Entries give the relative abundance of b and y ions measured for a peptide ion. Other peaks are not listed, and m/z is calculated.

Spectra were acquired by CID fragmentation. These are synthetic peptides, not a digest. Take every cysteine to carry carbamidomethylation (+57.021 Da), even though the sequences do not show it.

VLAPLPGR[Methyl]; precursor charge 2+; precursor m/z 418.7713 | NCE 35
213.160	49	b2
277.176	23	y5++
284.197	62	b3
312.695	71	y6++
343.209	5	y3
369.237	1	y7++
456.293	2	y4
494.334	2	b5
553.346	100	y5
624.383	59	y6

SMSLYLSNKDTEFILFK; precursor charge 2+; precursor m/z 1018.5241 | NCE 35
294.181	5	y2
407.265	26	y3
419.196	5	b4
520.349	11	y4
582.259	5	b5
667.418	26	y5
685.319	16	b12++
695.343	5	b6
758.853	16	b13++
782.375	26	b7
796.460	11	y6
809.430	37	y13++
815.395	21	b14++
865.972	26	y14++
871.937	16	b15++
896.418	11	b8
897.508	47	y7
909.488	42	y15++
945.471	16	b16++
975.008	21	y16++
1139.540	37	b10
1140.630	37	y9
1254.673	37	y10
1341.705	100	y11
1369.630	37	b12
1454.789	58	y12
1516.699	21	b13
1617.852	32	y13
1629.783	26	b14
1742.867	26	b15
1889.935	5	b16

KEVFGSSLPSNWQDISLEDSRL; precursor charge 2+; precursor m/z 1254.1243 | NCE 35
375.235	15	y3
490.262	6	y4
504.282	2	b4
561.303	3	b5
619.305	6	y5
648.335	3	b6
732.389	7	y6
735.367	3	b7
819.421	38	y7
830.402	14	y14++
848.451	38	b8
932.505	42	y8
945.504	2	b9
1032.536	2	b10
1047.532	16	y9
1076.021	2	y19++
1125.556	1	y20++
1146.579	5	b11
1175.590	11	y10
1188.577	13	b21++
1190.077	3	y21++
1332.658	5	b12
1361.670	10	y11
1460.717	6	b13
1475.713	5	y12
1562.745	4	y13
1575.744	20	b14
1659.797	100	y14
1688.828	14	b15
1772.881	9	y15
1775.860	4	b16
1859.913	7	y16
1888.944	4	b17
1946.945	3	y17

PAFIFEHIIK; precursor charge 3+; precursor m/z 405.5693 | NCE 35
147.113	8	y1
169.097	17	b2
255.674	20	y4++
260.197	8	y2
316.166	14	b3
320.195	4	y5++
373.281	23	y3
393.729	59	y6++
421.713	37	b7++
429.250	13	b4
450.271	25	y7++
478.255	41	b8++
510.340	20	y4
523.805	100	y8++
534.797	5	b9++
559.324	74	y9++
576.318	7	b5
639.382	16	y5
705.361	5	b6
786.451	47	y6
842.420	9	b7
899.535	7	y7
955.504	5	b8

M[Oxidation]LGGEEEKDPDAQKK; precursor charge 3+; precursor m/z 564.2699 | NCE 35
261.127	5	b2
343.695	36	y6++
401.209	2	y7++
465.256	3	y8++
474.303	6	y4
503.213	8	b9++
504.212	2	b5
529.777	6	y9++
589.330	2	y5
594.299	2	y10++
609.253	3	b11++
633.255	1	b6
658.820	2	y11++
686.383	14	y6
687.331	16	y12++
708.801	1	b13++
715.842	100	y13++
762.297	1	b7
772.849	11	b14++
801.410	3	y7
1005.419	12	b9

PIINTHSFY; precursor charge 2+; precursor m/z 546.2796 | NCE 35
182.081	10	y1
211.144	40	b2
324.228	11	b3
329.150	19	y2
338.692	5	b6++
382.208	23	b7++
416.182	6	y3
438.271	10	b4
455.743	60	b8++
539.319	3	b5
553.241	7	y4
654.288	10	y5
676.378	21	b6
763.410	19	b7
768.331	32	y6
881.415	100	y7
910.478	17	b8
994.499	9	y8

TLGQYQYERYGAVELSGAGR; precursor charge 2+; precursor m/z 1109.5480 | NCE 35
360.199	9	y4
400.219	4	b4
447.231	15	y5
458.746	2	y10++
540.278	3	y11++
560.315	68	y6
563.282	5	b5
618.328	39	y12++
651.809	5	b10++
680.320	1	b11++
682.849	4	y13++
689.358	23	y7
691.341	7	b6
715.839	4	b12++
764.381	14	y14++
765.373	7	b13++
788.426	24	y8
828.410	8	y15++
829.894	3	b14++
854.404	4	b7
859.463	16	y9
886.436	1	b15++
909.942	6	y16++
916.485	64	y10
929.952	3	b16++
958.463	14	b17++
973.971	9	y17++
983.447	7	b8
993.981	9	b18++
1002.482	21	y18++
1022.492	14	b19++
1059.024	3	y19++
1079.548	100	y11
1139.548	24	b9
1235.649	32	y12
1302.611	9	b10
1359.633	12	b11
1364.692	8	y13
1430.670	13	b12
1527.755	4	y14
1529.738	25	b13
1658.781	58	b14
1771.865	14	b15
1858.897	8	b16
1915.918	1	b17
1986.956	9	b18

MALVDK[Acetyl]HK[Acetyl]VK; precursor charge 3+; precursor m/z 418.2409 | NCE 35
147.113	1	y1
203.085	16	b2
316.169	5	b3
350.689	2	b6++
362.229	33	y5++
469.277	16	y7++
525.819	100	y8++
530.264	7	b5
553.346	2	y4
561.338	87	y9++

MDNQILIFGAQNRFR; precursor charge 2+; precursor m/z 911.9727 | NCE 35
322.187	1	y2
489.176	2	b4
554.804	1	y9++
602.260	2	b5
611.346	2	y10++
667.888	2	y11++
715.344	2	b6
731.917	2	y12++
788.939	100	y13++
791.427	1	y6
828.428	1	b7
848.449	3	y7
995.517	4	y8
1108.601	2	y9
1221.685	2	y10
1501.758	1	b13
1648.826	2	b14

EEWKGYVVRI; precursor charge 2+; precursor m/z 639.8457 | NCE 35
259.092	5	b2
288.203	5	y2
315.648	13	b5++
353.716	1	y6++
387.271	8	y3
417.763	7	y7++
445.172	6	b3
446.714	2	b7++
486.340	15	y4
496.248	2	b8++
510.803	57	y8++
573.267	11	b4
574.298	77	b9++
575.324	13	y9++
649.403	12	y5
706.425	100	y6
793.352	1	b6
834.520	19	y7
892.420	1	b7
991.488	2	b8
1020.599	6	y8
1147.589	2	b9

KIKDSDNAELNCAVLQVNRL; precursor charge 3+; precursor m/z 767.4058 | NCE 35
288.203	5	y2
370.281	5	b3
402.246	25	y3
485.308	4	b4
501.314	43	y4
536.800	4	y9++
557.791	11	b10++
572.340	2	b5
593.822	4	y10++
614.812	14	b11++
629.373	66	y5
650.364	5	y11++
687.367	12	b6
694.827	25	b12++
714.885	12	y12++
730.346	48	b13++
742.457	100	y6
750.404	9	y13++
779.880	46	b14++
801.410	5	b7
836.422	75	b15++
841.525	45	y7
872.447	9	b8
900.451	63	b16++
908.455	4	y16++
912.562	27	y8
949.986	64	b17++
1001.490	18	b9
1007.007	25	b18++
1030.016	4	y18++
1072.593	18	y9
1085.058	5	b19++
1086.557	9	y19++
1114.574	14	b10
1186.636	11	y10
1228.617	7	b11
1299.720	4	y11

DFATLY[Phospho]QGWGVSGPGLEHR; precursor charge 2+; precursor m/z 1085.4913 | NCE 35
312.178	3	y2
435.187	3	b4
441.220	10	y3
548.271	3	b5
554.305	4	y4
597.804	2	y11++
611.326	3	y5
626.315	5	y12++
690.344	3	y13++
708.379	27	y6
765.400	52	y7
791.301	8	b6
811.859	12	y14++
852.432	100	y8
868.401	15	y15++
919.360	40	b7
951.501	18	y9
954.444	22	y17++
976.381	8	b8
998.435	2	b18++
1008.522	84	y10
1027.978	71	y18++
1162.460	15	b9
1194.601	20	y11
1219.482	11	b10
1251.623	64	y12
1318.550	20	b11
1379.682	37	y13
1405.582	5	b12
1462.604	5	b13
1616.678	2	b15
1622.711	27	y14
1729.762	3	b16
1735.795	3	y15
1836.843	2	y16
1858.805	2	b17
1995.864	9	b18

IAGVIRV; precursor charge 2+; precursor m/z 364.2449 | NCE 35
185.128	39	b2
242.150	3	b3
274.187	3	y2
305.705	8	b6++
341.218	16	b4
387.271	29	y3
454.302	1	b5
486.340	5	y4
543.361	100	y5
610.404	3	b6
614.398	15	y6